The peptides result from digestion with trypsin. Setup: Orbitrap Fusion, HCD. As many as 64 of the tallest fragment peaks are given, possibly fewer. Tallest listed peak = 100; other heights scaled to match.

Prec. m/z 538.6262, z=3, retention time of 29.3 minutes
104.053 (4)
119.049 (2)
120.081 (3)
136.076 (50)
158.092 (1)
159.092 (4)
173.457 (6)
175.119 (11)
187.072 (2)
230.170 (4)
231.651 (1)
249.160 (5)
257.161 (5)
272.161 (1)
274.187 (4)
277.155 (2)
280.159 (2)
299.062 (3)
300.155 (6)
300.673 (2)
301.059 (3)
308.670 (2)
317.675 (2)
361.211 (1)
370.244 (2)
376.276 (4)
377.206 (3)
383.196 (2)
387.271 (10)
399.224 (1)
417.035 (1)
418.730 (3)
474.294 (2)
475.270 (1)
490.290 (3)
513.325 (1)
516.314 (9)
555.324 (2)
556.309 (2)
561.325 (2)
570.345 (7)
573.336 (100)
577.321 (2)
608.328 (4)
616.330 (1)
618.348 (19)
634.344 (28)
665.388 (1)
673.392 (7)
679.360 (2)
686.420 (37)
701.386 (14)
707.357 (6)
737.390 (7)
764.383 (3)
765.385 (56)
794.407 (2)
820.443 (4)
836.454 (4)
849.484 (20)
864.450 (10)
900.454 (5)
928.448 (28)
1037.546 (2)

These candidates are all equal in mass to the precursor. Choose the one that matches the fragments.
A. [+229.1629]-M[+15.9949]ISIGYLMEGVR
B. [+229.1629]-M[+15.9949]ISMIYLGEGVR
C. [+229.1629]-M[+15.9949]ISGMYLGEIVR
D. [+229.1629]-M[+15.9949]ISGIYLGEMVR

Answer: C

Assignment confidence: 99%
Ions assigned: {"175.119": "y1", "274.187": "y2", "387.271": "y3", "516.314": "y4", "573.336": "y5", "686.420": "y6", "849.484": "y7", "1037.546": "y9", "377.206": "b1", "490.290": "b2", "577.321": "b3", "634.344": "b4", "765.385": "b5", "928.448": "b6", "158.092": "y1-NH3", "257.161": "y2-NH3", "370.244": "y3-NH3", "555.324": "y5-H2O", "556.309": "y5-NH3", "513.325": "b3-CH4SO", "570.345": "b4-CH4SO", "616.330": "b4-H2O", "701.386": "b5-CH4SO", "864.450": "b6-CH4SO", "737.390": "a5", "900.454": "a6", "187.072": "internal GE", "249.160": "internal YL-CO", "277.155": "internal YL", "300.155": "internal LGE", "399.224": "internal GEIV", "104.053": "Imm-M", "136.076": "Imm-Y", "230.170": "whole tag"}